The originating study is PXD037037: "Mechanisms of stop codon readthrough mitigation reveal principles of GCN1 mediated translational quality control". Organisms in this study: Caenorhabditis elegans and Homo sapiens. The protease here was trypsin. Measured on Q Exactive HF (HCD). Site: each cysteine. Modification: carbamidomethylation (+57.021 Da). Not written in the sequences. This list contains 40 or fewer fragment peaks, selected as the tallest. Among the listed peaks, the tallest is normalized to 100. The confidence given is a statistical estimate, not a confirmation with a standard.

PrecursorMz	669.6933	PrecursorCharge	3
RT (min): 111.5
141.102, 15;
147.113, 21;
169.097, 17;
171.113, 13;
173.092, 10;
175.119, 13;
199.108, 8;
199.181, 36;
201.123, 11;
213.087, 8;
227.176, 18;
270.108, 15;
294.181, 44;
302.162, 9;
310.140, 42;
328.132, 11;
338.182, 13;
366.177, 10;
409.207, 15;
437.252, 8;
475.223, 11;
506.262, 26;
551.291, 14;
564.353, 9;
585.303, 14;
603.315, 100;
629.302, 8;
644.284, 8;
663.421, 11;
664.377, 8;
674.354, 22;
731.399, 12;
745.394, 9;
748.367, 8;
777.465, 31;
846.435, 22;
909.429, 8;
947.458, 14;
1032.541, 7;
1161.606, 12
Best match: ILSLHVNPTGETAAPPN[+0.9840]FK
Confidence: confident, 99%
Other possibilities: nothing close
Precursor mass error: +5.4 ppm
Intensity explained: 75%
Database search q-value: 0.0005
From protein: Nematode cuticle collagen N-terminal domain-containing protein (col-184, Q19470)
Interpreted peaks: 603.315 is y5+, 294.181 is y2+, 310.140 is internal PPN[+0.9840], 199.181 is a2+, 777.465 is b7+, 506.262 is y4+, 674.354 is y6+, 846.435 is y8+, 147.113 is y1+, 227.176 is b2+, 169.097 is internal AP, 141.102 is internal AP-CO, 409.207 is y3+, 171.113 is internal PT-CO, 338.182 is internal SLH, 663.421 is b6+, 201.123 is internal LS, 173.092 is internal TA, 302.162 is y5++, 745.394 is y7+, 564.353 is b5+, 213.087 is internal PN[+0.9840], 199.108 is internal PT, 437.252 is internal SLHV